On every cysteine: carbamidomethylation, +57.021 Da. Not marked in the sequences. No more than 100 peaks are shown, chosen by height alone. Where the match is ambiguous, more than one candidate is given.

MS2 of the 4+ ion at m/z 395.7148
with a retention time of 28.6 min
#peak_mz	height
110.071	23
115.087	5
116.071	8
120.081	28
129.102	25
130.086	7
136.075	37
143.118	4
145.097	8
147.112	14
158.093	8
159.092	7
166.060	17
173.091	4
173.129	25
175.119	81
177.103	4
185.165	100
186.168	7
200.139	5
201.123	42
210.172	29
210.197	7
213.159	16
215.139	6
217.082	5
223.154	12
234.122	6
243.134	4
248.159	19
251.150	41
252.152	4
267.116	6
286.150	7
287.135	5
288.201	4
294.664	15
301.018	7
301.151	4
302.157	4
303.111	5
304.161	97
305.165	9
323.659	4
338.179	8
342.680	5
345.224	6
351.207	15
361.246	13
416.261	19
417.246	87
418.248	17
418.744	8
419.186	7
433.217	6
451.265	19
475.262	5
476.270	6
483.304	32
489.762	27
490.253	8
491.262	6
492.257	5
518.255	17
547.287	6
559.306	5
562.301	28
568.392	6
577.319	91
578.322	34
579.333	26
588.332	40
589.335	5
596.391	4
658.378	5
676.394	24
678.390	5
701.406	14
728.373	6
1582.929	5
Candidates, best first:
* LHTVHLYNNALER (99%)
Calculated mass: 1578.8267 Da
Precursor error: +2.2 ppm
Explained intensity: 40%
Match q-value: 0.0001
Protein: Podocan (PODN, Q7Z5L7)
Precursor neutral mass: 1578.830 Da
What each peak is:
- immonium H, 110.071
- immonium Y, 136.075
- y1-NH3, 158.093
- y1, 175.119
- a2, 223.154
- b2, 251.150
- b2 iso1, 252.152
- y2-H2O, 286.150
- y2-NH3, 287.135
- b5^2, 294.664
- y2, 304.161
- y2 iso1, 305.165
- b6^2, 351.207
- y3, 417.246
- y3 iso1, 418.248
- b4, 451.265
- b8^2, 489.762
- b5, 588.332
- b5 iso1, 589.335
- b6, 701.406
Apparently also in the isolation window: RLVNIAVDER/3 at m/z 395.56, with y3 419.186, b4 483.304, y4 518.255, b5 596.391

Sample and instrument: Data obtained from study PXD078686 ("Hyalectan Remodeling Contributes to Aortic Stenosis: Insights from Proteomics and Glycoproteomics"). The sample was sourced from Homo sapiens. Recorded for this sample: material: aortic valve leaflet; extract: 4 M guanidine hydrochloride extract (core matrisome), deglycosylated. The digestion used trypsin. Fragmentation was carried out by HCD, with Q Exactive HF as the instrument.